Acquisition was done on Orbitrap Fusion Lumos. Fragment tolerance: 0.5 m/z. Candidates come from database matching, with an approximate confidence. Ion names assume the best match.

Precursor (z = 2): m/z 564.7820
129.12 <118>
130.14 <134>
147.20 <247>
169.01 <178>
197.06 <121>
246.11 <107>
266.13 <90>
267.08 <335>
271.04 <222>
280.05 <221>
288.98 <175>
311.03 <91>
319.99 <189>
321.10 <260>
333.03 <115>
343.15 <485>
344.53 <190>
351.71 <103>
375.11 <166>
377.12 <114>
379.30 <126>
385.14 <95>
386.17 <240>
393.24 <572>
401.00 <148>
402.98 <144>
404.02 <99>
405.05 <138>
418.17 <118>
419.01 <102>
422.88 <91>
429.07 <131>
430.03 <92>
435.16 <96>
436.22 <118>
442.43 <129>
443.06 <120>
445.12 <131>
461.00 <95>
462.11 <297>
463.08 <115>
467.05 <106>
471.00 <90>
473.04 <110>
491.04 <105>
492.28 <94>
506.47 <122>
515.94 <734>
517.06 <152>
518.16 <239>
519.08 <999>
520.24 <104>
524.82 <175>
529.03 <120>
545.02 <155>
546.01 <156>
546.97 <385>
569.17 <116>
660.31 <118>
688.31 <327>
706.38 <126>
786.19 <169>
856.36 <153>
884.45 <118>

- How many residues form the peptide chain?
  9 residues.

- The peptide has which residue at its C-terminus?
  Lysine, symbol K.

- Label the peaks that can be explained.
  y1: 147.20
y2: 246.11
y3: 343.15
y5: 569.17
b3: 393.24
b6: 786.19
b3-H2O: 375.11
b4-H3PO4: 462.11
b6-H3PO4: 688.31
b8-H3PO4: 884.45
a2: 266.13
a1 or y1-H2O: 129.12
prec-H3PO4++: 515.94
b4-H3PO4 isotope: 463.08

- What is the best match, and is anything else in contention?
  RHVS[+79.9663]PEPVK
ID confidence: 0.99

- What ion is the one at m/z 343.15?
  Peak m/z 343.15 -> y3: the last 3 residues (PVK), charge 1+.

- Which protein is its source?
  Proliferation marker protein Ki-67 (Mki67, E9PVX6), residues 2977 to 2985.